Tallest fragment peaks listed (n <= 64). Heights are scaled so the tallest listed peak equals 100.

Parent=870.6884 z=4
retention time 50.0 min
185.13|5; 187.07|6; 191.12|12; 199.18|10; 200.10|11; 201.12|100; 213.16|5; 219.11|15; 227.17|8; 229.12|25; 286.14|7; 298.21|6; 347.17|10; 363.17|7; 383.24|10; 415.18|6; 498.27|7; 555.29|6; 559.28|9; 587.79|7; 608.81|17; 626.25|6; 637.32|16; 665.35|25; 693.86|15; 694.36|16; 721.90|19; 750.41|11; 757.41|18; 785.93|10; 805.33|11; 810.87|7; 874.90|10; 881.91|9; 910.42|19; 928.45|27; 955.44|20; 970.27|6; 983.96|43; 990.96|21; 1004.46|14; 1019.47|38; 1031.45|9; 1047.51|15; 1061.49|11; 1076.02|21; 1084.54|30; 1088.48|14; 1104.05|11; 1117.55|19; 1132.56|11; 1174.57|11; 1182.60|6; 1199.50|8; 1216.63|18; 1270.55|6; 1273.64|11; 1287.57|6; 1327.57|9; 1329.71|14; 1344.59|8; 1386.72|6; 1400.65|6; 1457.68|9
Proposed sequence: DLGEENFKALVLIAFAQYLQQC(cam)PFE(cam)DHVK
Estimated confidence: 45%
Competing matches: DLGEENFKALVLIAFAQYLQQC(cam)PFED(cam)HVK 15%; DLGEENFKALVLIAFAQYLQQC(cam)PFEDH(cam)VK 10%; another sequence or form 30%
Annotated peaks for the leading candidate: {"internal AL": 185.13, "internal GE": 187.07, "internal AF-CO": 191.12, "internal LI-CO": 199.18, "internal AQ": 200.10, "a2+": 201.12, "internal LV": 213.16, "internal AF": 219.11, "internal LI": 227.17, "b2+": 229.12, "b3+": 286.14, "internal LIA": 298.21, "internal FAQ": 347.17, "internal AQY": 363.17, "y3+": 383.24, "b4+": 415.18, "y4+": 498.27, "b10++": 559.28, "b11++": 608.81, "b12++": 665.35, "b13++": 721.90, "b14++": 757.41, "b7+": 805.33, "y12++": 810.87, "y13++": 874.90, "y14++": 910.42, "y7+": 928.45, "y15++": 983.96, "b9+": 1004.46, "y16++": 1019.47, "y17++": 1076.02, "y27+++": 1084.54, "y8+": 1088.48, "b10+": 1117.55, "y18++": 1132.56, "y9-NH3+": 1199.50, "b11+": 1216.63, "y10-NH3+": 1327.57, "b12+": 1329.71, "y10+": 1344.59, "y11+": 1457.68}

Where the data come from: Conditions of this sample: material: plasma. Proteins were digested with trypsin. Which fragmentation method? HCD.